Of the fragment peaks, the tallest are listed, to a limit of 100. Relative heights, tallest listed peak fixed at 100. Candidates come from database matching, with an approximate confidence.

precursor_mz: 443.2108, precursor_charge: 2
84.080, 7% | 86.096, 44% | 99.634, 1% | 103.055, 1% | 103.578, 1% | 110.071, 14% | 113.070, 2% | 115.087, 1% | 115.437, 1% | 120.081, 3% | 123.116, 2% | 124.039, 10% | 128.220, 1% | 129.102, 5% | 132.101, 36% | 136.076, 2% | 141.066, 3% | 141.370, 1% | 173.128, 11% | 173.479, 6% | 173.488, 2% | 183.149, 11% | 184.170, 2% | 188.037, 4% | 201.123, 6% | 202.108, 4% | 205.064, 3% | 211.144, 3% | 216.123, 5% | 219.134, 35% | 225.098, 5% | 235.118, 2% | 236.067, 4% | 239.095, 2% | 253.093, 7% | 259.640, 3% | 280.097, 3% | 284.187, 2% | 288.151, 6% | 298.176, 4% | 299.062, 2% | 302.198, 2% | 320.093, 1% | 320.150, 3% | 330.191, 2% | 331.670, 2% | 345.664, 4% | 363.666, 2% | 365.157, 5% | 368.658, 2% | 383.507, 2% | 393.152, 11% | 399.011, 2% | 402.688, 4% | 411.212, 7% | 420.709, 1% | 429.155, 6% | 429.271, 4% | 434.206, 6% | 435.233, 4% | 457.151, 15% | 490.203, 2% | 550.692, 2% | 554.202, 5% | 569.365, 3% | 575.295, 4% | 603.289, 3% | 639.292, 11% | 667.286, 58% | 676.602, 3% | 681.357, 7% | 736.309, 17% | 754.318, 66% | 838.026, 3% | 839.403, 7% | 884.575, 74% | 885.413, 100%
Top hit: GM(+15.99)DHPISL
Confidence: 99%
Runners-up: -
Modified residues: oxidation on M2 | Chemical formula: C37H60N10O13S | Calculated mass: 884.4062 Da | Precursor mass error: +1.0 ppm | Explained intensity: 69% | Backbone bonds with an ion: 6 of 7 | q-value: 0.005 | From protein: RNA-binding motif, single-stranded-interacting protein 2 (RBMS2, Q15434) | Observed mass: 884.407 Da | Order taken from the database: G1-M2
What each peak is: 86.10 is L/I immonium | 110.07 is H immonium | 132.10 is y1 | 141.07 is b2-CH4SO | 183.15 is int PI-CO | 201.12 is y2-H2O | 205.06 is b2 | 211.14 is int PI | 219.13 is y2 | 225.10 is int DH-CO | 235.12 is int HP | 253.09 is int DH | 298.18 is int PIS | 320.09 is b3 | 368.66 is b7-H2O^2 | 393.15 is b4-CH4SO | 411.21 is parent-CH4SO^2 | 429.16 is a4 | 429.27 is y4 | 434.21 is parent-H2O^2 | 435.23 is int HPIS | 457.15 is b4 | 490.20 is b5-CH4SO | 554.20 is b5 | 603.29 is b6-CH4SO | 639.29 is a6 | 667.29 is b6 | 681.36 is y6 | 736.31 is b7-H2O | 754.32 is b7 | 885.41 is parent

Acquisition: The sample was sourced from Homo sapiens. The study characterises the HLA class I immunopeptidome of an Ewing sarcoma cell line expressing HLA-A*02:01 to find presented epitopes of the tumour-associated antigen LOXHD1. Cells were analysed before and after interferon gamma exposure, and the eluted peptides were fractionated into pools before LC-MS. The sample: run type: fraction series; strain: SK-N-MC expressing HLA-A*02:01; material: cells; health: Ewing sarcoma; treatment: untreated; extract: HLA class I peptides (bb7.2 immunoprecipitation); fraction: 9. The peptides under study were measured in the absence of a protease digestion step. Measured on Orbitrap Fusion.